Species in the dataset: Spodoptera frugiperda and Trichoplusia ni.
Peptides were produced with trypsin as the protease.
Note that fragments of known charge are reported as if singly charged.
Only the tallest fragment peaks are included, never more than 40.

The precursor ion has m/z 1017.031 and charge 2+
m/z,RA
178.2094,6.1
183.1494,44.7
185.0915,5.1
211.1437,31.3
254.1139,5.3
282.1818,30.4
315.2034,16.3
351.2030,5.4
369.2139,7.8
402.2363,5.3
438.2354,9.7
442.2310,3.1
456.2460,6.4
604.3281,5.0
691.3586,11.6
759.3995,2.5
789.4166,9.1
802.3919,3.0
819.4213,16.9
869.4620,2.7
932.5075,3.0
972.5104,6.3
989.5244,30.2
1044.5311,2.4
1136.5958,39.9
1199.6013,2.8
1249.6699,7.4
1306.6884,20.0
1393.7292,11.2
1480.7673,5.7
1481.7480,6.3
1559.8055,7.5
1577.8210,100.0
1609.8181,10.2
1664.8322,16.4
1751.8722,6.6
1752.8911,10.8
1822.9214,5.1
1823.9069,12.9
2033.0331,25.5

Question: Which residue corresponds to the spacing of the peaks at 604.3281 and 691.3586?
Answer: The interval measures 87.0305 and matches serine (S), residue mass 87.0320.

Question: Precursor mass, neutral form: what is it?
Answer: 2032.047 Da, found by subtracting 1.00728 from the m/z and multiplying the difference by 2.

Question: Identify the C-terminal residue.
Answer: The residue is lysine (K).

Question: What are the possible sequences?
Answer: PIASSPSSGIFGIQSTTSPAK
Estimated confidence: secure

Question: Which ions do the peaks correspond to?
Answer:
y16: 1577.8210
a2: 183.1494
y11: 1136.5958
b2: 211.1437
b3: 282.1818
y10: 989.5244
y13: 1306.6884
y8: 819.4213
y17: 1664.8322
y3: 315.2034
y7: 691.3586
y14: 1393.7292
b5-H2O: 438.2354
y16²⁺: 789.4166
b4: 369.2139
y16-H2O: 1559.8055
y12: 1249.6699
y18: 1751.8722
b5: 456.2460
y10-NH3: 972.5104
y15: 1480.7673
b4-H2O: 351.2030
y4: 402.2363
internal SP: 185.0915
y19: 1822.9214
y6: 604.3281
internal PSSGI: 442.2310
y9: 932.5075
y8-NH3: 802.3919
b11: 1044.5311

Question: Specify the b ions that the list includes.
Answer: b2, b3, b4, b5 and b11.

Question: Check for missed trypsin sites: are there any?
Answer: Count: 0.

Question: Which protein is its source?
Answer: Nuclear pore complex protein Nup50-like (LOC113507998, A0A7E5X0P3, Trichoplusia ni), residues 109 to 129.

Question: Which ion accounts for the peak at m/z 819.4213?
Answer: Peak m/z 819.4213 -> y8: the last 8 residues (QSTTSPAK), charge 1+.